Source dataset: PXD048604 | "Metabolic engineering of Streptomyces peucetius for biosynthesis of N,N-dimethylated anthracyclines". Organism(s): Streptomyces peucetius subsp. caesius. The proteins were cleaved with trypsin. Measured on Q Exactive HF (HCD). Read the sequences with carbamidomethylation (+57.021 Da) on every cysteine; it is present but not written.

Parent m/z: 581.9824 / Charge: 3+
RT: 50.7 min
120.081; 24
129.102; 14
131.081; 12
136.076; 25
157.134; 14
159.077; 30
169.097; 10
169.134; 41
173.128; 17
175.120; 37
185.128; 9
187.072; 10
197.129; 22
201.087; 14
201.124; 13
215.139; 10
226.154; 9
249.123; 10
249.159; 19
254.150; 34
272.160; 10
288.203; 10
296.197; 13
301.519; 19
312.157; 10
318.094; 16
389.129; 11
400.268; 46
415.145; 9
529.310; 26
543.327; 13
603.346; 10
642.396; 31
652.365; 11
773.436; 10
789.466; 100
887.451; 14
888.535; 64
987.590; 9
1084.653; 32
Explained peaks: {"120.081": "imm(F)", "131.081": "a2", "157.134": "IA-CO internal", "159.077": "b2", "169.134": "PV-CO internal", "173.128": "SI-CO internal", "175.120": "y1", "185.128": "IA internal", "197.129": "PV internal", "201.124": "SI internal", "226.154": "PK internal", "254.150": "b3-H2O", "272.160": "b3", "296.197": "PVV internal", "312.157": "DPV internal", "318.094": "SDD internal", "389.129": "ASDD internal", "400.268": "y3", "415.145": "SDDP internal", "529.310": "y4", "642.396": "y5", "789.466": "y6", "888.535": "y7", "1084.653": "y9"}
Best candidate: ASIASDDPVVFLEPKR
Assignment confidence: 99%
Formula: C78H126N20O25
Mass error: +2.9 ppm
Matched intensity: 75%
Backbone bonds with an ion: 9 of 15
Taxon: Streptomyces peucetius